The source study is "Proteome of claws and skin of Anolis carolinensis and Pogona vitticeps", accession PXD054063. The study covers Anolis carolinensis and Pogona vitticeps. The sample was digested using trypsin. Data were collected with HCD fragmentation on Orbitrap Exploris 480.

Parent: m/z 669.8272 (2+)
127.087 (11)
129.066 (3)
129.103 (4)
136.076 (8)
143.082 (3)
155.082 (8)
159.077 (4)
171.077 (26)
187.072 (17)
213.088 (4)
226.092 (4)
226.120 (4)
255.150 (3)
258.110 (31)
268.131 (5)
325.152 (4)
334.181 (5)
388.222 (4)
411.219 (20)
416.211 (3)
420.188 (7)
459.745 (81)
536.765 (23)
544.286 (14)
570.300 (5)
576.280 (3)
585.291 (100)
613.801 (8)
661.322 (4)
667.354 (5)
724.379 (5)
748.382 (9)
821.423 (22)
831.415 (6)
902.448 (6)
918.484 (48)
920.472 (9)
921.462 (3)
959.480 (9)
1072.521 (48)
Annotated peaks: 570.30 y_5, 667.35 y_6 +P, 334.18 y_6(2+), 724.38 y_7 +G, 821.42 y_8 +P, 411.22 y_8(2+), 918.48 y_9 +P, 459.75 y_9(2+), 187.07 b_2 +DA, 258.11 b_3 +A, 255.15 y_2-NH3, 159.08 a_2, 661.32 precursor-NH3(2+), 127.09 int. PG-CO, 143.08 int. AA, 155.08 int. PG, 136.08 Y immonium
Likeliest peptide: DAAYPPGPPSNPR, very strong, 99%
Formula: C59H87N17O19
Calculated monoisotopic mass: 1337.6364 Da
Precursor mass error: +2.6 ppm
Explained intensity: 48%
Source protein: Titin (TTN, A0ABM5EUM0)
Observed mass: 1337.640 Da
Order not fixed by the main ion series: D1-A2, P9-R13